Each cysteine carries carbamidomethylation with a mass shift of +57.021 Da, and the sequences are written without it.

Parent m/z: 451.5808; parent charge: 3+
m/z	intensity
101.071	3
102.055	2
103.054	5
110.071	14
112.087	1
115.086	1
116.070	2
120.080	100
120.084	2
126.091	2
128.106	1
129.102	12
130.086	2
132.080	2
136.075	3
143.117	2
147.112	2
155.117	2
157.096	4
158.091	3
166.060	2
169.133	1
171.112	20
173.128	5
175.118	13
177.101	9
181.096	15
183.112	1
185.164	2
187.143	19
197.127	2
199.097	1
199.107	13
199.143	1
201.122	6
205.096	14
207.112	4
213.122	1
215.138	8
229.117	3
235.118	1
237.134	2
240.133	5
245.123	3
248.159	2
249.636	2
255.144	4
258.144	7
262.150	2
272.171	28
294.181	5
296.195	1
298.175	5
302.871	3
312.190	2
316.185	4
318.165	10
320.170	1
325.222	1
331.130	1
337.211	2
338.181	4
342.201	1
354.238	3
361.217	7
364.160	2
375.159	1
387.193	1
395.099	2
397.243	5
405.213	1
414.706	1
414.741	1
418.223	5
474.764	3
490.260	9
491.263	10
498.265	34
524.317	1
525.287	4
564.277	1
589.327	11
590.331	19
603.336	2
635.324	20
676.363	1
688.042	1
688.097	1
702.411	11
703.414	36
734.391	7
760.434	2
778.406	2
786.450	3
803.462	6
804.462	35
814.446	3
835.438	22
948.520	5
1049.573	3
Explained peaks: 120.080 is immonium F, 498.265 is y4, 272.171 is y2, 835.438 is y7, 635.324 is y5, 187.143 is TI-CO internal, 205.096 is b2, 110.071 is immonium H, 175.118 is y1, 129.102 is GV-CO internal, 318.165 is y5^2+, 177.101 is a2, 215.138 is TI internal, 734.391 is y6, 258.144 is GVT internal, 201.122 is VT internal, 418.223 is y7^2+, 240.133 is GVT-H2O internal, 298.175 is TIT-H2O internal, 948.520 is y8, 173.128 is VT-CO internal, 255.144 is y2-NH3, 525.287 is y9^2+, 338.181 is TVH internal, 157.096 is GV internal, 316.185 is TIT internal, 474.764 is y8^2+, 1049.573 is y9, 158.091 is y1-NH3, 603.336 is y11^2+, 249.636 is y4^2+, 102.055 is immonium E, 237.134 is VH internal, 364.160 is HPE internal, 197.127 is TI-H2O internal, 320.170 is TVH-H2O internal, 112.087 is immonium R-NH3, 405.213 is b4, 183.112 is VT-H2O internal, 235.118 is HP internal
First choice: FGVTITVHPEPR
Est. probability: 0.99
Could also be: none close
Elemental formula: C62H97N17O17; Monoisotopic mass: 1351.7248 Da; Error: -3.1 ppm; Share of listed intensity explained: 57%; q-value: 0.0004; Protein's organism: Mus musculus; Stretches of unproven order: P9-E10

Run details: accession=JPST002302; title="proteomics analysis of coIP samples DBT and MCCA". Source species: Mus musculus. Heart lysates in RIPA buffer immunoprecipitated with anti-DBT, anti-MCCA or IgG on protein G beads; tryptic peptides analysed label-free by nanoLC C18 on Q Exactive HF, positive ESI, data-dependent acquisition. Sample details: treatment: anti-DBT antibody pull-down. Digest: trypsin. Fragment ions were generated by HCD.